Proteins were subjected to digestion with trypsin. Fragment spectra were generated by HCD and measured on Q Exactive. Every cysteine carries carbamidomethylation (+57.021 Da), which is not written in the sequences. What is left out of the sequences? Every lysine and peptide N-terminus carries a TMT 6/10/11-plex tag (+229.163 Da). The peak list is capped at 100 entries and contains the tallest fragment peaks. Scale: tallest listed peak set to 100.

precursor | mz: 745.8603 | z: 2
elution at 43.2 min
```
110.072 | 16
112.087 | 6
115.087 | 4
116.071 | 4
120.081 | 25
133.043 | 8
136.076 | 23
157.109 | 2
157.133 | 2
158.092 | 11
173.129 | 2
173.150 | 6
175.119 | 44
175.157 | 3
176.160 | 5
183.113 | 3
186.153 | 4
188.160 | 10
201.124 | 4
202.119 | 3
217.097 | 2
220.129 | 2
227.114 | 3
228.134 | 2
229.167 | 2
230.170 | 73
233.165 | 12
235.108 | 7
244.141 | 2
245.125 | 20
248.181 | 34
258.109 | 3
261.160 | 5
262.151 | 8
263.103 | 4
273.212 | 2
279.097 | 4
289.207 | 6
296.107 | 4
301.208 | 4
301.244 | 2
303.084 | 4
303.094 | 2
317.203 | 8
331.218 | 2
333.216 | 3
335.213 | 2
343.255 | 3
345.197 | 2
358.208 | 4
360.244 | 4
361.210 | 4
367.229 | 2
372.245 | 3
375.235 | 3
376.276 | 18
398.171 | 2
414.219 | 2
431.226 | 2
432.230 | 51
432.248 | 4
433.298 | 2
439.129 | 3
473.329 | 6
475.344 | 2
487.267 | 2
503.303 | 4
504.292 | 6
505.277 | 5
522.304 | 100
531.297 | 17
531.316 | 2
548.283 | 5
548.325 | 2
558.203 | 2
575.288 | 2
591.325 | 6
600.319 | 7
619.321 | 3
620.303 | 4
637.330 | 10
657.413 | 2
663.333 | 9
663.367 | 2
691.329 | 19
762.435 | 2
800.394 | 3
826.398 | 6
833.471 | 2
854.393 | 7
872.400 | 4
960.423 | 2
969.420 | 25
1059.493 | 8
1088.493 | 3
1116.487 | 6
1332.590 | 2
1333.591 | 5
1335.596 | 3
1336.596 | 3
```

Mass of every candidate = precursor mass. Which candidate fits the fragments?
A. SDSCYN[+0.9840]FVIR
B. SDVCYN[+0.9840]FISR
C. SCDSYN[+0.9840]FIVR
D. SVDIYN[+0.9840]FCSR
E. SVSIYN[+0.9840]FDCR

B, which is SDVCYN[+0.9840]FISR. Tally of matched b and y ions: 4 for A, 15 for B, 2 for C, 5 for D and 3 for E.

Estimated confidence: secure, 99%
Annotated peaks:
m/z 112.087: immonium R-NH3
m/z 120.081: immonium F
m/z 133.043: immonium C(cam)
m/z 136.076: immonium Y
m/z 157.109: y1-H2O
m/z 158.092: y1-NH3
m/z 173.129: IS-CO internal
m/z 175.119: y1
m/z 183.113: IS-H2O internal
m/z 201.124: IS internal
m/z 230.170: cleaved tag
m/z 233.165: FI-CO internal
m/z 235.108: N[+0.9840]F-CO internal
m/z 244.141: y2-H2O
m/z 245.125: y2-NH3
m/z 261.160: FI internal
m/z 262.151: y2
m/z 263.103: N[+0.9840]F internal
m/z 279.097: YN[+0.9840] internal
m/z 289.207: a1
m/z 317.203: b1
m/z 358.208: y3-NH3
m/z 375.235: y3
m/z 414.219: b2-H2O
m/z 432.230: b2
m/z 439.129: CYN[+0.9840] internal
m/z 503.303: a3
m/z 504.292: y4-H2O
m/z 505.277: y4-NH3
m/z 522.304: y4
m/z 531.297: b3
m/z 619.321: y5-H2O
m/z 620.303: y5-NH3
m/z 637.330: y5
m/z 663.333: a4
m/z 691.329: b4
m/z 800.394: y6
m/z 826.398: a5
m/z 854.393: b5
m/z 960.423: y7
m/z 969.420: b6
m/z 1059.493: y8
m/z 1088.493: a7
m/z 1116.487: b7